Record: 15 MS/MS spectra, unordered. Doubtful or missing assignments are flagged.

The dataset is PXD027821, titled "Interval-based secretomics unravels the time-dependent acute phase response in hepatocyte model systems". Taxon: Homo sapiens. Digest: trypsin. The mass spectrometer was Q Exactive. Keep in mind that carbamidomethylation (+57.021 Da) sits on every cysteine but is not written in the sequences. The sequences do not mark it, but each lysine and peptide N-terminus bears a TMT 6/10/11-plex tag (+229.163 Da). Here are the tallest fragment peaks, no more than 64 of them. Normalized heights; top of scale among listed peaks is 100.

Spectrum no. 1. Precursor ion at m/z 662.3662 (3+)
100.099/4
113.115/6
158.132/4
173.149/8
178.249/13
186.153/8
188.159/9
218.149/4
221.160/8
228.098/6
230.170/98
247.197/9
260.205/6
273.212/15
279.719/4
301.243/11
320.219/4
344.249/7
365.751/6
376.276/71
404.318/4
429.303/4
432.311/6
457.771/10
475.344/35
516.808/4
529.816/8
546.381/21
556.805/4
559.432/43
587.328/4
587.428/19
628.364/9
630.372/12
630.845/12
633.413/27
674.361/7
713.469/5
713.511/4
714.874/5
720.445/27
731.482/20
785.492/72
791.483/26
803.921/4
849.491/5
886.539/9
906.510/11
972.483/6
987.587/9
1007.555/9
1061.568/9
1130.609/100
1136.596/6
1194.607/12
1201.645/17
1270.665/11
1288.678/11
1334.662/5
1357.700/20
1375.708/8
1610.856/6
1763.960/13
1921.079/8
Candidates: {"KM[+15.9949]DETDASSAVK": 0.99}
Mass error: +0.6 ppm | Bonds covered: 10 of 11 | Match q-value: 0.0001 | From protein: TAR DNA-binding protein 43 (TARDBP, Q13148) | Order not shown by the fragments: M2-D3
Assigned peaks: whole tag (230.170), y1 (376.276), y2 (475.344), y3 (546.381), a1 (559.432), b1 (587.428), y4 (633.413), y5 (720.445), b3-64 (785.492), y6 (791.483), b3 (849.491), y7 (906.510), y8 (1007.555), b5-18 (1061.568), b6-64 (1130.609), y9 (1136.596), b6 (1194.607), b7-64 (1201.645), b8-64 (1288.678), b8-18 (1334.662), b9-64 (1375.708)

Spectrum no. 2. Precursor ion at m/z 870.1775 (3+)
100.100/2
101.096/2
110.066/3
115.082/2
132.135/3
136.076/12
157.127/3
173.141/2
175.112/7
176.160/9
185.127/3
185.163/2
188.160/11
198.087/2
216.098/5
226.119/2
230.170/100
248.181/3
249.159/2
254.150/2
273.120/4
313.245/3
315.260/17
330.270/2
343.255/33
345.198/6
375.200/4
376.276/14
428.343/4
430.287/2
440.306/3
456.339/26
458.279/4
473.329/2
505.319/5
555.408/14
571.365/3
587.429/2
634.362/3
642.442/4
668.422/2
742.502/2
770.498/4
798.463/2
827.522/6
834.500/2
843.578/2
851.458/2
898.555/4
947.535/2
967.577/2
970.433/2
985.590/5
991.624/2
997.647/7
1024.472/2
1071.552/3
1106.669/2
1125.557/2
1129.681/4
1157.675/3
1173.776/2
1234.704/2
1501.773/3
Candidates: {"LLVSQGASIYIENKEEK": 0.99}
Mass error: +0.6 ppm | Bonds covered: 13 of 16 | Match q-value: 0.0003 | From protein: 26S proteasome non-ATPase regulatory subunit 10 (PSMD10, O75832) | Order not shown by the fragments: I9-I11, E12-N13
Assigned peaks: Imm-Y (136.076), internal-GAS-18 (198.087), internal-GAS (216.098), whole tag (230.170), internal-SQG (273.120), a1 (315.260), b1 (343.255), y1 (376.276), a2 (428.343), b2 (456.339), y2 (505.319), b3 (555.408), y3 (634.362), b4 (642.442), a5 (742.502), b5 (770.498), b6 (827.522), b7 (898.555), b8-18 (967.577), b8 (985.590), y4 (991.624), y6 (1234.704)

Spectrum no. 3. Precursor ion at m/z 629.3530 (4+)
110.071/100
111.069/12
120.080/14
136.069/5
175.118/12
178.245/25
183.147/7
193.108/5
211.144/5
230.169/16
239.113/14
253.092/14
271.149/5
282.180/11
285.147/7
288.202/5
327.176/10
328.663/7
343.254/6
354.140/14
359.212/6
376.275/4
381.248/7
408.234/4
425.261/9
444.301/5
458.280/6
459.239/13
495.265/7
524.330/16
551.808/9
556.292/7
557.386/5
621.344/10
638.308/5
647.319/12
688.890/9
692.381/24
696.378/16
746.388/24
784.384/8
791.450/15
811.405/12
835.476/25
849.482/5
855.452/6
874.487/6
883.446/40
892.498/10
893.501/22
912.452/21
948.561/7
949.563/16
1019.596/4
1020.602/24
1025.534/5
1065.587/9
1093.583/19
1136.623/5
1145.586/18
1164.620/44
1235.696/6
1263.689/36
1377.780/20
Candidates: {"DSSQVHPLAVLLLTDGDVHIR": 0.99}
Mass error: +1.0 ppm | Bonds covered: 15 of 20 | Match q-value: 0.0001 | From protein: ATP-dependent RNA helicase DHX30 (DHX30, Q7L2E3) | Order not shown by the fragments: D1-Q4, P7-L8, G16-D17
Assigned peaks: Imm-H (110.071), y1 (175.118), internal-PL-28 (183.147), internal-PL (211.144), whole tag (230.169), internal-PLA (282.180), y2 (288.202), internal-PLAV (381.248), y3-17 (408.234), y3 (425.261), y4 (524.330), y5-18 (621.344), b4 (647.319), b11^2 (688.890), y6 (696.378), b5 (746.388), y7 (811.405), a6 (855.452), b6 (883.446), y8 (912.452), y9 (1025.534), a8 (1065.587), b8 (1093.583), a9 (1136.623), b9 (1164.620), a10 (1235.696), b10 (1263.689)

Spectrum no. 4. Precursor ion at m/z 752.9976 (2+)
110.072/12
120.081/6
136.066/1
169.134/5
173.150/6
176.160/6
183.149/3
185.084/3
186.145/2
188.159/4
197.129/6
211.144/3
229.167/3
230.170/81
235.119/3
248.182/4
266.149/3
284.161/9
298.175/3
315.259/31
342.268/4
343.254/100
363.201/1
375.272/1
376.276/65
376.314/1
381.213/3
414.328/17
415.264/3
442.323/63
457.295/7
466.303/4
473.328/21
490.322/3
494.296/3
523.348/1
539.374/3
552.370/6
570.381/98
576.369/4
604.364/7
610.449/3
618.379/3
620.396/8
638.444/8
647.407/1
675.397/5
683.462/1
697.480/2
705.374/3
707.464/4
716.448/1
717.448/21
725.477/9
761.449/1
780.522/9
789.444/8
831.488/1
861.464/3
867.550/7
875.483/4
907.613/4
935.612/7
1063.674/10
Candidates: {"LVPVSPLPPK": 0.99}
Mass error: +0.8 ppm | Bonds covered: 9 of 9 | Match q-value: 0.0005 | From protein: Adenylyltransferase and sulfurtransferase MOCS3 (MOCS3, O95396) | Order not shown by the fragments: none
Assigned peaks: internal-VP-28 (169.134), internal-PL-28 (183.149), internal-VP (197.129), internal-PL (211.144), whole tag (230.170), internal-PVS-18 (266.149), internal-PVS (284.161), internal-SPL (298.175), a1 (315.259), b1 (343.254), y1 (376.276), internal-PVSP (381.213), a2 (414.328), b2 (442.323), y2 (473.328), internal-PVSPL (494.296), b3 (539.374), y3-18 (552.370), y3 (570.381), a4 (610.449), b4 (638.444), y4 (683.462), a5 (697.480), b5-18 (707.464), b5 (725.477), y5 (780.522), y6 (867.550), a7 (907.613), b7 (935.612), y8 (1063.674)

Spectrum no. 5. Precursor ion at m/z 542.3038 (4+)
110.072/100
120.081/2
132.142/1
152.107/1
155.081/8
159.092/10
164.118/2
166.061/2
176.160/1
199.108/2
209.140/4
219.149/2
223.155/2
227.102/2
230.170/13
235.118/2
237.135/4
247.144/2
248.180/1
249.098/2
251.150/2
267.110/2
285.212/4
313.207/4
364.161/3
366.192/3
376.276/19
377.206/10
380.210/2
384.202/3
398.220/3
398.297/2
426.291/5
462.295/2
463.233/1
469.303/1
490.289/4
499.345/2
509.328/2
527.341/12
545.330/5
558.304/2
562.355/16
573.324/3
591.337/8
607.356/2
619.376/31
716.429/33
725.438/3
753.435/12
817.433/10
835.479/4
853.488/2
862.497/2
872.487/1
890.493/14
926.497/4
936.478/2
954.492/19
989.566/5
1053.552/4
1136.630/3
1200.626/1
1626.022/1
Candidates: {"M[+15.9949]LTPEHVFIHPGWK": 0.99}
Mass error: -0.0 ppm | Bonds covered: 12 of 13 | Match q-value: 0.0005 | From protein: Complement C1s subcomponent (C1S, P09871) | Order not shown by the fragments: P4-E5
Assigned peaks: Imm-H (110.072), Imm-F (120.081), internal-PG (155.081), Imm-W (159.092), internal-TP (199.108), internal-HV-28 (209.140), internal-VF-28 (219.149), internal-IH-28 (223.155), internal-PE (227.102), whole tag (230.170), internal-HP (235.118), internal-HV (237.135), internal-VF (247.144), internal-EH-18 (249.098), internal-IH (251.150), internal-EH (267.110), internal-PEH (364.161), y1 (376.276), b1 (377.206), internal-HVF (384.202), internal-FIH (398.220), b2-64 (426.291), a2 (462.295), internal-PEHV (463.233), b2 (490.289), b3-64 (527.341), y2-17 (545.330), y2 (562.355), b3-18 (573.324), b3 (591.337), y3 (619.376), y4 (716.429), b5-64 (753.435), b5 (817.433), y5 (853.488), b6-64 (890.493), a6 (926.497), b6-18 (936.478), b6 (954.492), b7-64 (989.566), b7 (1053.552), b8-64 (1136.630), b8 (1200.626)

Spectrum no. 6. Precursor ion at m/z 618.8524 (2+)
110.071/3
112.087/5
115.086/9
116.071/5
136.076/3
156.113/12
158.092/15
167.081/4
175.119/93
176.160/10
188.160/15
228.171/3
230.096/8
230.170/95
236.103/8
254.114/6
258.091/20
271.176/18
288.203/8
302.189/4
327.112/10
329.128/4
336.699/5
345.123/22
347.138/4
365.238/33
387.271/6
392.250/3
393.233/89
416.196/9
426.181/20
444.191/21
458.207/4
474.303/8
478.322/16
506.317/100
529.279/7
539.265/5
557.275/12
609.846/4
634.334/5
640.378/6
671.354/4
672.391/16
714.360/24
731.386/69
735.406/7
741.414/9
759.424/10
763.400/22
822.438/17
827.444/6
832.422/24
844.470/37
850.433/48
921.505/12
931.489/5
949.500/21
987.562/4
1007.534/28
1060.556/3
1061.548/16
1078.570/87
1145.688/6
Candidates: {"YLPCSVLR": 0.99}
Mass error: +0.3 ppm | Bonds covered: 7 of 7 | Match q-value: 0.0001 | From protein: Kallistatin (SERPINA4, P29622) | Order not shown by the fragments: none
Assigned peaks: Imm-R-17 (112.087), Imm-Y (136.076), y1-17 (158.092), y1 (175.119), internal-PC-28 (230.096), whole tag (230.170), internal-PC (258.091), y2-17 (271.176), y2 (288.203), internal-PCS-18 (327.112), internal-CSV-18 (329.128), internal-PCS (345.123), internal-CSV (347.138), a1 (365.238), y3 (387.271), b1 (393.233), internal-PCSV (444.191), internal-LPCS (458.207), y4 (474.303), a2 (478.322), b2 (506.317), internal-PCSVL (557.275), p-18^2 (609.846), y5 (634.334), y6-17 (714.360), y6 (731.386), a4 (735.406), b4 (763.400), a5 (822.438), y7-17 (827.444), b5-18 (832.422), y7 (844.470), b5 (850.433), a6 (921.505), b6-18 (931.489), b6 (949.500)

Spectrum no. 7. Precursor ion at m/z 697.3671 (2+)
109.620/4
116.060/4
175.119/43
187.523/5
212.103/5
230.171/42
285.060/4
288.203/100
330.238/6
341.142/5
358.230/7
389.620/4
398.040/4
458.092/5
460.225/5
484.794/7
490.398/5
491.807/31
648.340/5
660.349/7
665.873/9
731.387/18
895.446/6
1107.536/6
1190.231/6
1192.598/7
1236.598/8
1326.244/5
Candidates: {"QSTNAYPDLR": 0.99}
Mass error: -0.3 ppm | Bonds covered: 5 of 9 | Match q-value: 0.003 | From protein: Vitamin K-dependent protein S (PROS1, P07225) | Order not shown by the fragments: S2-N4, Y6-D8
Assigned peaks: y1 (175.119), whole tag (230.171), y2 (288.203), b1 (358.230), b4 (660.349), b5 (731.387)

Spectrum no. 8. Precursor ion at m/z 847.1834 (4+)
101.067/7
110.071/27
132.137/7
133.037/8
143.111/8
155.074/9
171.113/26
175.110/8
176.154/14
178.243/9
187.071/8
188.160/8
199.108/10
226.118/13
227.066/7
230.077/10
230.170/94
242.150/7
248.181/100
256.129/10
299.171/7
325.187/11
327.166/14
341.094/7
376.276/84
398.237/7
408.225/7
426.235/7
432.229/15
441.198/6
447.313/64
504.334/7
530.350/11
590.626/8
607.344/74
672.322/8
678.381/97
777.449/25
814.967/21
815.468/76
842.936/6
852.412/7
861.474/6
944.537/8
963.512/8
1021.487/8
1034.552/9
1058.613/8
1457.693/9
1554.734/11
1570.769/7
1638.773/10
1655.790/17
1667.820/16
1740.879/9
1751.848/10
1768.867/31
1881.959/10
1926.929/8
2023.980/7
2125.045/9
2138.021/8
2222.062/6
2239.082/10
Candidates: {"TPGAVNACHLSCSALLQDNIADAVACAK": 0.90}
Mass error: +1.5 ppm | Bonds covered: 12 of 27 | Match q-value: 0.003 | From protein: Lysozyme C (LYZ, P61626) | Order not shown by the fragments: T1-A14, Q17-D18, D22-A23
Assigned peaks: Imm-H (110.071), internal-AV (171.113), internal-AD (187.071), internal-PGA (226.118), internal-DN (230.077), whole tag (230.170), internal-LQ (242.150), internal-NIA (299.171), internal-PGAV (325.187), y1 (376.276), y2 (447.313), y3 (607.344), y4 (678.381), y5 (777.449), y7 (963.512), y8 (1034.552), b14 (1655.790), a15 (1740.879), b15-17 (1751.848), b15 (1768.867), b16 (1881.959), b18 (2125.045), b19-17 (2222.062), b19 (2239.082)

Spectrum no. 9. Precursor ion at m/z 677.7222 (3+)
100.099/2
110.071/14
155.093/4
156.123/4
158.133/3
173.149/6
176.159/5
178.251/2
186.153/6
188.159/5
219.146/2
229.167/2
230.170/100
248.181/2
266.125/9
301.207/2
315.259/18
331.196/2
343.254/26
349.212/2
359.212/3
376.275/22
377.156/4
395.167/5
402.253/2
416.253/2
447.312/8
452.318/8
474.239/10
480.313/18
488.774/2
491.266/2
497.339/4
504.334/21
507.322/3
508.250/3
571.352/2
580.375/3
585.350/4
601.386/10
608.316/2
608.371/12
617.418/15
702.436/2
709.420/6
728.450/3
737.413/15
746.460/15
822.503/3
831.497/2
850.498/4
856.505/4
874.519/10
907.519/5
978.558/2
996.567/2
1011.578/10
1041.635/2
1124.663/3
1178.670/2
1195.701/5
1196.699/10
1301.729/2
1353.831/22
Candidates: {"EDKPIQCTPQK": 0.99}
Mass error: +0.4 ppm | Bonds covered: 9 of 10 | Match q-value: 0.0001 | From protein: Terminal uridylyltransferase 7 (TUT7, Q5VYS8) | Order not shown by the fragments: P4-I5
Assigned peaks: whole tag (230.170), b1 (359.212), y1 (376.275), b3^2 (416.253), b2 (474.239), y2 (504.334), b6^2 (585.350), y3 (601.386), y4 (702.436), b3 (831.497), b5 (1041.635)

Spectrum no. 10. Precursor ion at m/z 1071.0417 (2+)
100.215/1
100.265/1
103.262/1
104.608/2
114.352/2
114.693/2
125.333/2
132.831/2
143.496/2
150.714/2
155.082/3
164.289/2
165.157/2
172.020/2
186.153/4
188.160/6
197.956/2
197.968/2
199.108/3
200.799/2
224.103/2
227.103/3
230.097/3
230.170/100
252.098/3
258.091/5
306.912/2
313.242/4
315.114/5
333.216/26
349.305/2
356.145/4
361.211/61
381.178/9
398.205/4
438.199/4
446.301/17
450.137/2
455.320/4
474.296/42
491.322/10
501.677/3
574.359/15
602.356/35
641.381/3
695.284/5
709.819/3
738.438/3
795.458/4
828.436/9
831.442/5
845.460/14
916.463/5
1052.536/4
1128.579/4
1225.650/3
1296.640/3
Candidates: {"MLQPCGPPADKPEEN": 0.90}
Mass error: -0.5 ppm | Bonds covered: 6 of 14 | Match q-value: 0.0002 | From protein: Splicing factor 3B subunit 5 (SF3B5, Q9BWJ5) | Order not shown by the fragments: P4-G6, P8-D10, K11-N15
Assigned peaks: internal-GP (155.082), internal-PE-28 (199.108), internal-PE (227.103), internal-PC-28 (230.097), whole tag (230.170), internal-PC (258.091), internal-PCG (315.114), a1 (333.216), internal-PEE (356.145), b1 (361.211), internal-PPAD (381.178), a2 (446.301), internal-KP (455.320), b2 (474.296), a3 (574.359), b3 (602.356), internal-PADK (641.381), internal-PPADK (738.438), y5-17 (828.436), y5 (845.460), b6 (916.463), y8 (1128.579), b10 (1296.640)

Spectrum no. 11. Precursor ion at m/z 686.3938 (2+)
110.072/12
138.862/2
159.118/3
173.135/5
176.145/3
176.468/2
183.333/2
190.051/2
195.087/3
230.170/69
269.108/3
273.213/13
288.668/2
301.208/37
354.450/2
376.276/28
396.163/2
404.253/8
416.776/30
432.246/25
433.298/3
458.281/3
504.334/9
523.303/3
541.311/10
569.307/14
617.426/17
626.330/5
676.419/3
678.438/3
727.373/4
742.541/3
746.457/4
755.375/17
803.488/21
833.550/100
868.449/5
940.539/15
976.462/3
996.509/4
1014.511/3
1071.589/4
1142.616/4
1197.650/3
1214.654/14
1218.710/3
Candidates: {"AMHGELQK": 0.99}
Mass error: -1.1 ppm | Bonds covered: 7 of 7 | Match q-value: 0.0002 | From protein: DNA-dependent protein kinase catalytic subunit (PRKDC, P78527) | Order not shown by the fragments: none
Assigned peaks: Imm-H (110.072), internal-HG (195.087), whole tag (230.170), internal-MH (269.108), a1 (273.213), b1 (301.208), y1 (376.276), a2 (404.253), b2 (432.246), y2 (504.334), a3 (541.311), b3 (569.307), y3 (617.426), b4 (626.330), a5 (727.373), y4 (746.457), b5 (755.375), y5 (803.488), b6 (868.449), y6 (940.539), b7 (996.509), y7 (1071.589)

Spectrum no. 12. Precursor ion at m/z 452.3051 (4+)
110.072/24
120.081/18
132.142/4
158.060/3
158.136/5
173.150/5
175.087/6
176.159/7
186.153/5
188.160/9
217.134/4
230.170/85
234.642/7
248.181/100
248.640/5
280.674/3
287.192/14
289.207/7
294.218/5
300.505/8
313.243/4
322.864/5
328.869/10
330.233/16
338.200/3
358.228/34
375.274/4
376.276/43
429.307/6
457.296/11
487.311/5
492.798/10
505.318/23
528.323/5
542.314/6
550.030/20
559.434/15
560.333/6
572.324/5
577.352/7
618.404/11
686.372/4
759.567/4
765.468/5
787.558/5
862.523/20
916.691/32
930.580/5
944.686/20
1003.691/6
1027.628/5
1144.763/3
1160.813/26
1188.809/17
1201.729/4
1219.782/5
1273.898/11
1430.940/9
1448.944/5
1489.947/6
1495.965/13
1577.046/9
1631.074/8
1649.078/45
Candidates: {"KKPFIEK": 0.99}
Mass error: -2.1 ppm | Bonds covered: 6 of 6 | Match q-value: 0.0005 | From protein: Protein LTV1 homolog (LTV1, Q96GA3) | Order not shown by the fragments: none
Assigned peaks: Imm-F (120.081), whole tag (230.170), b1^2 (294.218), y1 (376.276), y2-18 (487.311), y2 (505.318), a1 (559.434), y3 (618.404), y4 (765.468), y5 (862.523), a2 (916.691), b2 (944.686), a4 (1160.813), b4 (1188.809), y6 (1219.782), b6 (1430.940)

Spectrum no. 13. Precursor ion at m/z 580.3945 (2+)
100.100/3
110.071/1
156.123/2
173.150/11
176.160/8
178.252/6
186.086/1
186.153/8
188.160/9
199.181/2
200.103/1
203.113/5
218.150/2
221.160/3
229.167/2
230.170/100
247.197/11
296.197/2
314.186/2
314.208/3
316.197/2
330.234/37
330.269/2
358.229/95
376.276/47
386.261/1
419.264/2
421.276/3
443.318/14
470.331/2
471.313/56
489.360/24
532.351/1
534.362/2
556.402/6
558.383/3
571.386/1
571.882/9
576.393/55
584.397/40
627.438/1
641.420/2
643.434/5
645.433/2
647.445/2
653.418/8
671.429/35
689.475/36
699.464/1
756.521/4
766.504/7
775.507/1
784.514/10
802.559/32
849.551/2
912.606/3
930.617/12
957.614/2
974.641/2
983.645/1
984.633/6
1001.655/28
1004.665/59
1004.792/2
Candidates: {"LAGLSLK": 0.70}
Assigned peaks: whole tag (230.170), internal-LSL-18 (296.197), internal-LSL (314.208), y1 (376.276), a3 (443.318), b3 (471.313), y2 (489.360), a4 (556.402), y3-18 (558.383), p-18^2 (571.386), p-17^2 (571.882), y3 (576.393), b4 (584.397), a5 (643.434), b5-18 (653.418), b5 (671.429), y4 (689.475), a6 (756.521), b6-18 (766.504), b6 (784.514)

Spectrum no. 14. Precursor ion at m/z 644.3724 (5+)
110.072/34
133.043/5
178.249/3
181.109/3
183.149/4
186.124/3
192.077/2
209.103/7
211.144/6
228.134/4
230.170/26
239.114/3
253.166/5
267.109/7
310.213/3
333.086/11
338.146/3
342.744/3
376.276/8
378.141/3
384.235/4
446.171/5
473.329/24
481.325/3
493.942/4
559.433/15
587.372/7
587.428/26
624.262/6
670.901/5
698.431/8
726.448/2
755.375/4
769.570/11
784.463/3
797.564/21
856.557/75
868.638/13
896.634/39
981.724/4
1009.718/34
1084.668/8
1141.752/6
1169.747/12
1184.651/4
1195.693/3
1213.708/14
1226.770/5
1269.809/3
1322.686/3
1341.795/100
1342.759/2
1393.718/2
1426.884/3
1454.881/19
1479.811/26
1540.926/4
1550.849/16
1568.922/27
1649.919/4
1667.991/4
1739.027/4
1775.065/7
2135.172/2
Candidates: {"KPLVLCGDLNVAHEEIDLRNPK": 0.99}
Mass error: -0.2 ppm | Bonds covered: 19 of 21 | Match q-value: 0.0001 | From protein: DNA repair nuclease/redox regulator APEX1 (APEX1, P27695) | Order not shown by the fragments: I16-D17, L18-R19
Assigned peaks: Imm-H (110.072), Imm-C(cam) (133.043), internal-AH-28 (181.109), internal-PL-28 (183.149), internal-AH (209.103), internal-PL (211.144), internal-LN (228.134), whole tag (230.170), internal-HE-28 (239.114), internal-HE (267.109), internal-PLV (310.213), internal-CGD (333.086), internal-AHE (338.146), b2^2 (342.744), y1 (376.276), internal-LRN (384.235), internal-LCGD (446.171), y2 (473.329), y10^3 (493.942), a1 (559.433), y3 (587.372), b1 (587.428), y4-17 (726.448), a3 (769.570), b3 (797.564), y5 (856.557), a4 (868.638), b4 (896.634), a5 (981.724), b5 (1009.718), y7 (1084.668), a6 (1141.752), b6 (1169.747), y8-18 (1195.693), y8 (1213.708), b7 (1226.770), b8 (1341.795), y9 (1342.759), a9 (1426.884), b9 (1454.881), y10 (1479.811), a10 (1540.926), y11 (1550.849), b10 (1568.922), y12 (1649.919), b11 (1667.991), b12 (1739.027)

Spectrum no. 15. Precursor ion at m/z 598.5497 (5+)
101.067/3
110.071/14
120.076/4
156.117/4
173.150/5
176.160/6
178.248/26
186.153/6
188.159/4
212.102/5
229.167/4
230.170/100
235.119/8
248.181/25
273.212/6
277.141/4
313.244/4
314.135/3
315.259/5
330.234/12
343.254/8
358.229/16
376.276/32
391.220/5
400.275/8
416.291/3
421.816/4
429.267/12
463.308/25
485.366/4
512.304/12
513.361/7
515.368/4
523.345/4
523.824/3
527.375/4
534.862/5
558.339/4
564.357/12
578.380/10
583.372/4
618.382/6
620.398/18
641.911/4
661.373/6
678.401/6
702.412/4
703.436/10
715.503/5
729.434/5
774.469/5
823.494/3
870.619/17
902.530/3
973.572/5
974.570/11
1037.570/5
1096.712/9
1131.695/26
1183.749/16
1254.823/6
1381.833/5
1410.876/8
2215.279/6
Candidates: {"LGIKPESVQPHRPTTNPNTSK": 0.99}
Mass error: -0.1 ppm | Bonds covered: 12 of 20 | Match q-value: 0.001 | From protein: Cysteine and glycine-rich protein 2 (CSRP2, Q16527) | Order not shown by the fragments: P5-E6, P10-P17
Assigned peaks: Imm-H (110.071), whole tag (230.170), internal-PES (314.135), a1 (315.259), b1 (343.254), y1 (376.276), internal-PHR (391.220), b2 (400.275), y2 (463.308), a3 (485.366), b3 (513.361), y3 (564.357), b7-18^2 (583.372), b8^2 (641.911), y4-17 (661.373), y4 (678.401), b4 (870.619), b6 (1096.712), b7 (1183.749), b9 (1410.876)